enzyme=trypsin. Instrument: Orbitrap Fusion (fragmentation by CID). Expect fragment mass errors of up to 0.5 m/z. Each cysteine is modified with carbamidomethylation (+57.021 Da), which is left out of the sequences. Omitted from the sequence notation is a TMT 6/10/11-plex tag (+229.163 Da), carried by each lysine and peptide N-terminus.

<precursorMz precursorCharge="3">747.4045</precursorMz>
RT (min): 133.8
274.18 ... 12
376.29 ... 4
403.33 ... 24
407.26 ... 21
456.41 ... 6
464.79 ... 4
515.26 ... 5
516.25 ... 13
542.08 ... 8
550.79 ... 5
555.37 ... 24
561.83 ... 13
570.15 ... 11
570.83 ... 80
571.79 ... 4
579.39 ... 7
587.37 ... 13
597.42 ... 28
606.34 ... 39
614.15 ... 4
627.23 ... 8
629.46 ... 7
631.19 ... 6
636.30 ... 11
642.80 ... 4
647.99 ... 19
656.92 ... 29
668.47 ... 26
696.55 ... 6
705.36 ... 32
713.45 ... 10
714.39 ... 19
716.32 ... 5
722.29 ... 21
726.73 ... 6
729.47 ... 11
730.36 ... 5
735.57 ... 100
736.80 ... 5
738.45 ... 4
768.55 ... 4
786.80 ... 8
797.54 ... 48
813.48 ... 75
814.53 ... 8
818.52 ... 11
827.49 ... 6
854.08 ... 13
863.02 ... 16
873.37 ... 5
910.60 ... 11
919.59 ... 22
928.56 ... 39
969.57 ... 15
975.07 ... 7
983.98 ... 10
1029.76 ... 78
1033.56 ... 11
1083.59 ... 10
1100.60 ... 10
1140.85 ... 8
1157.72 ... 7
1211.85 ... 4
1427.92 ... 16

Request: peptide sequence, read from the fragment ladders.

With m/z 747.4045 and charge 3+, the precursor has a neutral mass of 2239.192 Da.

y ladder as read from the C-terminus, with water plus a proton (19.018) as the base:
y2 274.18: +255.16 = possibly R + V
y3 403.33: +129.15 = E
y4 516.25: +112.92 = L/I
y5 587.37: +71.12 = A
y6 716.32: +128.95 = E
y7 813.48: +97.16 = P
y8 928.56: +115.08 = D
y9 1029.76: +101.20 = T
y10 1100.60: +70.84 = A
y11 1157.72: +57.12 = G
Interval from the last y ion to the full peptide (MH+): 1082.48 = a gap, not read here

b ions: N-terminus first, starting mass one proton (1.007):
b2 456.41: +455.40 = possibly E + P, or L/I + L/I, after taking off the terminal +229.16
b3 555.37: +98.96 = V
b4 668.47: +113.10 = L/I
b5 797.54: +129.07 = E
b7 969.57: +172.03 = possibly A + T, or D + G
b8 1083.59: +114.02 = N
b9 1140.85: +57.26 = G
b10 1211.85: +71.00 = A
b12 1427.92: +216.07 = possibly D + T, or E + S

Sequence with mass gaps: <455.40>VLE<172.03>NGATDPEALE<255.16>. L = Leu or Ile.

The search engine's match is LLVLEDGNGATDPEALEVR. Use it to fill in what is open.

455.40: (tmt)-LL, 455.331 by calculation
172.03: DG, 172.048 by calculation
255.16: VR, 255.170 by calculation
The whole peptide comes to 2239.190 Da, against 2239.192 measured.

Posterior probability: 0.99
Assignments: y2 (274.18) | y3 (403.33) | y7++ (407.26) | b2 (456.41) | y8++ (464.79) | y9++ (515.26) | y4 (516.25) | y10++ (550.79) | b3 (555.37) | b9-H2O++ (561.83) | b9++ (570.83) | y11++ (579.39) | y5 (587.37) | b10-H2O++ (597.42) | b10++ (606.34) | y12++ (636.30) | b11-H2O++ (647.99) | b11++ (656.92) | b4 (668.47) | b12-H2O++ (705.36) | y14-H2O++ (713.45) | b12++ (714.39) | y6 (716.32) | y14++ (722.29) | y15++ (786.80) | b5 (797.54) | y7 (813.48) | y7 isotope (814.53) | b14-H2O++ (818.52) | b14++ (827.49) | b15-H2O++ (854.08) | b15++ (863.02) | b16-H2O++ or y8-H2O (910.60) | b16++ (919.59) | y8 (928.56) | b7 (969.57) | b17-H2O++ (975.07) | b17++ (983.98) | y9 (1029.76) | b18++ (1033.56) | b8 (1083.59) | y10 (1100.60) | b9 (1140.85) | y11 (1157.72) | b10 (1211.85) | b12 (1427.92)